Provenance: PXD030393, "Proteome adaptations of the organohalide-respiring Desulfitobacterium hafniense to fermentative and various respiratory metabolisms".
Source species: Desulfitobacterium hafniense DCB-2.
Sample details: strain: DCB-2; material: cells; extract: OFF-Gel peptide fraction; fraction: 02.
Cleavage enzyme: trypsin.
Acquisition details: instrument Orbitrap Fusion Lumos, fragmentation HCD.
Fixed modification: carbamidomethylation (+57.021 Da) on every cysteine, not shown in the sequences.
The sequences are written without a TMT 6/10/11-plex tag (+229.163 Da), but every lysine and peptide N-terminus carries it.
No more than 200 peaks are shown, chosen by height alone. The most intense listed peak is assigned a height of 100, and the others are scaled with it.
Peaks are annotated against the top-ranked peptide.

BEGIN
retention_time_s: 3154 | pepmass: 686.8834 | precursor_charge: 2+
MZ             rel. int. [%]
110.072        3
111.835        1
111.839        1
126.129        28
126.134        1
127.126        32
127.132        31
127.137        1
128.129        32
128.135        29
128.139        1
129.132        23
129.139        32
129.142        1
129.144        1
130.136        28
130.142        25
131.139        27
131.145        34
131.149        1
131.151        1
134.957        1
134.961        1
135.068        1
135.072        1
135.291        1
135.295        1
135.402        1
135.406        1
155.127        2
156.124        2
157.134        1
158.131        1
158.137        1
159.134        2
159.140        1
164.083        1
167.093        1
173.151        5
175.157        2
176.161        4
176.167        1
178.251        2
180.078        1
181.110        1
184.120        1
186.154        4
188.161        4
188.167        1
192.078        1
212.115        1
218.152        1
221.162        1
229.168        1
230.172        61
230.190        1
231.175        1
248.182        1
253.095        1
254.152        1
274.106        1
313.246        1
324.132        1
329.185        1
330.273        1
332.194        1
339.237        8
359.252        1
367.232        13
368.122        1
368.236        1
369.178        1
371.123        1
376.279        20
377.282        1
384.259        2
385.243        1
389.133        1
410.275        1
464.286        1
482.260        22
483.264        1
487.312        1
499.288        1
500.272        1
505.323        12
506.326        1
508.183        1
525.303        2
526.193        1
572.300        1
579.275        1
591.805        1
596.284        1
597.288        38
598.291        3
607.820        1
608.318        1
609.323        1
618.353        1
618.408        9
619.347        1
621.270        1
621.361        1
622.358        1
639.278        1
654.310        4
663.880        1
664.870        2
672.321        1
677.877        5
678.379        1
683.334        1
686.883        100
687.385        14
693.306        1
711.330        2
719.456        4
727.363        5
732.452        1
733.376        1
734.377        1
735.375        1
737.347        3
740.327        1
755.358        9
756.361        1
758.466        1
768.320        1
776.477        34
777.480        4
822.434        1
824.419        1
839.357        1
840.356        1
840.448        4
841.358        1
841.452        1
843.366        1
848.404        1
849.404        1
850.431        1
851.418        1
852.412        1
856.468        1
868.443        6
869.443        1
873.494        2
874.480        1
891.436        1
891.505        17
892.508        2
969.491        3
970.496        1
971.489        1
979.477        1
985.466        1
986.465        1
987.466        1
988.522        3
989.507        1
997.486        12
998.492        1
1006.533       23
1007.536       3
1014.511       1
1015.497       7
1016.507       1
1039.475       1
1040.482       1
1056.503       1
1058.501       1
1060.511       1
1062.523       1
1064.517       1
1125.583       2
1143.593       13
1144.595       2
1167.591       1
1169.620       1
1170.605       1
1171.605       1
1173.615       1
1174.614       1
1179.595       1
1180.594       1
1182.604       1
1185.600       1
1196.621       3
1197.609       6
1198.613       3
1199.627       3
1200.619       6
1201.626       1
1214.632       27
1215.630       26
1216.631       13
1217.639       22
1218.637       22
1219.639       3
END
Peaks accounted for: 110.072 immonium H; 126.129 reporter ion; 126.134 reporter ion; 127.126 reporter ion; 127.132 reporter ion; 127.137 reporter ion; 128.129 reporter ion; 128.135 reporter ion; 128.139 reporter ion; 129.132 reporter ion; 129.139 reporter ion; 129.142 reporter ion; 129.144 reporter ion; 130.136 reporter ion; 130.142 reporter ion; 131.139 reporter ion; 131.145 reporter ion; 131.149 reporter ion; 131.151 reporter ion; 230.172 whole tag; 231.175 whole tag isotope; 274.106 internal DGT; 339.237 a1; 359.252 y1-NH3; 367.232 b1; 368.236 b1 isotope; 369.178 b5-H2O^2; 376.279 y1; 377.282 y1 isotope; 389.133 internal DDGT; 482.260 b2; 483.264 b2 isotope; 487.312 y2-H2O; 505.323 y2; 506.326 y2 isotope; 579.275 b3-H2O; 597.288 b3; 598.291 b3 isotope; 618.408 y3; 654.310 b4; 677.877 precursor-H2O^2; 678.379 precursor-H2O^2 isotope; 686.883 precursor^2; 687.385 precursor^2 isotope; 719.456 y4; 727.363 a5; 737.347 b5-H2O; 755.358 b5; 756.361 b5 isotope; 758.466 y5-H2O; 776.477 y5; 777.480 y5 isotope; 840.448 a6; 841.452 a6 isotope; 850.431 b6-H2O; 868.443 b6; 869.443 b6 isotope; 873.494 y6-H2O; 874.480 y6-NH3; 891.505 y6; 892.508 y6 isotope; 969.491 a7; 970.496 a7 isotope; 979.477 b7-H2O; 988.522 y7-H2O; 989.507 y7-NH3; 997.486 b7; 998.492 b7 isotope; 1006.533 y7; 1007.536 y7 isotope
Matches:
- HDDGTLEK (prob. 99%)
Formula: C53[13C]8H99N13[15N]2O20
Theoretical neutral mass: 1371.7400 Da
Precursor mass error: +8.9 ppm
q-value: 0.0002